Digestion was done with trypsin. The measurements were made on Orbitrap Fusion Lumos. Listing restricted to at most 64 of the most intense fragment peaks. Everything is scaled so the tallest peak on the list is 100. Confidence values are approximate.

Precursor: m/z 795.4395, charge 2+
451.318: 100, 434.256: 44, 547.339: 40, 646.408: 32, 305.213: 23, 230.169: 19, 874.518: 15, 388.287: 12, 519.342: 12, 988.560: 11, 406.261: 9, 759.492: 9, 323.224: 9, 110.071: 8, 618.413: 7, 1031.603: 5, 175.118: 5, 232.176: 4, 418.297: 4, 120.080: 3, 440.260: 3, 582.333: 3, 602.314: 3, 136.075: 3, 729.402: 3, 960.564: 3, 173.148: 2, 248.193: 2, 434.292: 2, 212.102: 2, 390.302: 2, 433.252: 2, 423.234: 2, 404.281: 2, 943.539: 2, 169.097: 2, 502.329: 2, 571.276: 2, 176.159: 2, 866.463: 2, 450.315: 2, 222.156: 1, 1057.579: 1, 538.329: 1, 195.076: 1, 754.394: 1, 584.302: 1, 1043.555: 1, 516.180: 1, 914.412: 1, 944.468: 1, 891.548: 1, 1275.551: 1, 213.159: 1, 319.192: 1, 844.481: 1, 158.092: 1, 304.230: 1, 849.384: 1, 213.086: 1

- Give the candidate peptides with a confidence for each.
  1. [+304.2071]-ELVLDNC[+47.9847]K[+304.2071] (prob. 90%)

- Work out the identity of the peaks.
  213.159 is internal LV, 305.213 is intact tag, 406.261 is a1, 434.256 is b1, 434.292 is y1-NH3, 451.318 is y1, 519.342 is a2, 547.339 is b2, 584.302 is y2-H2O, 602.314 is y2, 618.413 is a3, 646.408 is b3, 759.492 is b4, 874.518 is b5, 944.468 is y5, 960.564 is a6, 988.560 is b6

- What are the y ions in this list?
  y1, y2 and y5.

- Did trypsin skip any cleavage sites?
  None present.

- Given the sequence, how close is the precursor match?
  The error is +1.1 ppm relative to the theoretical m/z of 795.4387.